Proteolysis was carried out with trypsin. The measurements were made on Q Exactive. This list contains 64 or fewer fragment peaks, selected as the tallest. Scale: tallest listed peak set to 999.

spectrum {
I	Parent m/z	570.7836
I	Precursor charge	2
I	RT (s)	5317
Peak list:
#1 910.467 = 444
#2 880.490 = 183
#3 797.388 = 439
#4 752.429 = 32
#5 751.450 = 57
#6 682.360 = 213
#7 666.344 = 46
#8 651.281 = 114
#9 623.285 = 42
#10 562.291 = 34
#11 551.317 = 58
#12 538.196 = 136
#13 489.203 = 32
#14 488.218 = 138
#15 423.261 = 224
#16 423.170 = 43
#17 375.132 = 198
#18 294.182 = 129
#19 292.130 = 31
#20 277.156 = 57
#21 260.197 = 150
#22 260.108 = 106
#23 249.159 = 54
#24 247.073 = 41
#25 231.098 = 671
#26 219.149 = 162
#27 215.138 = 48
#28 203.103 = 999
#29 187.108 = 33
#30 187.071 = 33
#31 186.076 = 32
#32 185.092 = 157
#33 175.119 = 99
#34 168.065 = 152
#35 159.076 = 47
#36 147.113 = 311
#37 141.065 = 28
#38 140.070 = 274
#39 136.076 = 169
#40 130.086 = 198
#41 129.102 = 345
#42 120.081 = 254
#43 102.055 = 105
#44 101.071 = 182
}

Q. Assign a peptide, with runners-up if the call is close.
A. TEIDMQYIK (prob. 0.99)

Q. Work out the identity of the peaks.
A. 147.11 -> y1, 260.20 -> y2, 423.26 -> y3, 551.32 -> y4, 682.36 -> y5, 797.39 -> y6, 910.47 -> y7, 231.10 -> b2, 129.10 -> y1-H2O, 130.09 -> y1-NH3, 203.10 -> a2, 247.07 -> internal DM, 249.16 -> internal YI-CO, 260.11 -> internal MQ, 277.16 -> internal YI, 292.13 -> internal QY, 375.13 -> internal DMQ, 423.17 -> internal MQY, 488.22 -> internal IDMQ, 489.20 -> internal EIDM, 538.20 -> internal DMQY, 101.07 -> imm(Q), 102.06 -> imm(E), 136.08 -> imm(Y)

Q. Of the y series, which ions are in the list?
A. y1, y2, y3, y4, y5, y6 and y7.